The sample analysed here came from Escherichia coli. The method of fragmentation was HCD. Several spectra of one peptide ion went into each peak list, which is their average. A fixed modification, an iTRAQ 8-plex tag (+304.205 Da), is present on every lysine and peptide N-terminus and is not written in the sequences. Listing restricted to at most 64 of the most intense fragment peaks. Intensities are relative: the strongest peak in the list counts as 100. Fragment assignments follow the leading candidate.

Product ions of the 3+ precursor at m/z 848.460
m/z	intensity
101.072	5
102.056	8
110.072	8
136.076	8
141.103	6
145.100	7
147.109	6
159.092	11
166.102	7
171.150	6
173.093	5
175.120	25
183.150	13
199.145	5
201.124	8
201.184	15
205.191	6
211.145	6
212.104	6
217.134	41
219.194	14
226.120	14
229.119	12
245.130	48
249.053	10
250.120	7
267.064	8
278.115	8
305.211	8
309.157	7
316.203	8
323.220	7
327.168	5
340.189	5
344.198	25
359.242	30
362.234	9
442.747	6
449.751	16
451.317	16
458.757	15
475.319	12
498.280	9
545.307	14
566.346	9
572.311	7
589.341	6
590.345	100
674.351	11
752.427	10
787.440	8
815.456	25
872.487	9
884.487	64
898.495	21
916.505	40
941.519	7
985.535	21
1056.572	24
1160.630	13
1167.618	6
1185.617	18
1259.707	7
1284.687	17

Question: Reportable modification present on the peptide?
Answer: No reportable modification.

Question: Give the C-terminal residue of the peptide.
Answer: Arginine, i.e. R.

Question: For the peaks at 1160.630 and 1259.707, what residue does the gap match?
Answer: The gap amounts to 99.077; the matching residue is valine (V) at residue mass 99.068.

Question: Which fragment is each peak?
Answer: 101.072: imm(Q) | 102.056: imm(E) | 145.100: int(AT-CO) | 171.150: int(VV-CO) | 173.093: int(AT) | 175.120: y1+ | 183.150: int(PL-CO) | 199.145: int(VV) | 201.124: int(LD-CO) | 211.145: int(PL) | 217.134: int(PF-CO) | 226.120: int(PQ) | 229.119: int(LD) | 245.130: int(PF) | 305.211: whole tag | 309.157: int(PQT-H2O) | 327.168: int(PQT) | 340.189: int(PLE) | 344.198: int(PFV) | 359.242: y3+ | 362.234: b1+ | 442.747: y8++ | 475.319: b2+ | 545.307: y5+ | 572.311: int(PFVVE) | 590.345: b3+ | 674.351: y6+ | 787.440: y7+ | 815.456: b5+ | 884.487: y8+ | 898.495: b6-H2O+ | 916.505: b6+ | 985.535: y9+ | 1056.572: y10+ | 1160.630: b8+ | 1185.617: y11+ | 1259.707: b9+ | 1284.687: y12+

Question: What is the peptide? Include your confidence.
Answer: GLDPQTPFVVEATPLEADALR (0.99)

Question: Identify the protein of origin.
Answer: Protein TusC (tusC, P45531), residues 87 to 107.

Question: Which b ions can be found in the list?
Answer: b1, b2, b3, b5, b6, b8 and b9.

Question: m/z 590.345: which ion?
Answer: The peak at m/z 590.345 is assigned to b3+, which represents the first 3 residues (GLD), charge 1+.